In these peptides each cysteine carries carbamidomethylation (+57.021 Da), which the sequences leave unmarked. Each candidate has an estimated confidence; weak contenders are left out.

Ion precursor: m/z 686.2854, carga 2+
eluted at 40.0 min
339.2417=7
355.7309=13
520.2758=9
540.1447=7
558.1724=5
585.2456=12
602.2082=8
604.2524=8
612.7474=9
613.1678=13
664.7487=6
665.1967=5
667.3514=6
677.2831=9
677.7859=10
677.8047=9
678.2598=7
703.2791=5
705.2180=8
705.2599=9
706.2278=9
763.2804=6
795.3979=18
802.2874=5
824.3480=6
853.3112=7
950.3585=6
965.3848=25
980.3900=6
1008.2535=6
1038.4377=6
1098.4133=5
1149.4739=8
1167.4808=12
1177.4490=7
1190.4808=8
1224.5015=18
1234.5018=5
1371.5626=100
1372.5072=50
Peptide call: FGEY[+79.9663]QFLMEK
Match confidence: 0.99
Modifications: phosphorylation on Y4; Molecular formula: C61H87N12O20PS; Precursor mass error: -4.0 ppm; Matched intensity: 52%; Bond coverage: 7 of 9; Protein: TRAF-interacting protein with FHA domain-containing protein A (TIFA, Q96CG3); Observed mass: 1370.556 Da; Order not fixed by the main ion series: M8-K10
Peak assignments:
520.2758  y4
604.2524  y9-NH3 2+
612.7474  y9 2+
667.3514  y5
677.2831  precursor-H2O 2+
677.7859  precursor-NH3 2+
705.2180  b5
795.3979  y6
965.3848  b7
1038.4377  y7
1149.4739  y8-H2O
1167.4808  y8
1224.5015  y9
1371.5626  precursor

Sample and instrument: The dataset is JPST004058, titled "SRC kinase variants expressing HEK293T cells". The specimen is from Homo sapiens. The sample: strain: HEK293T; material: cell lysate; extract: TiO2 phosphopeptide enrichment. Proteins were digested with trypsin.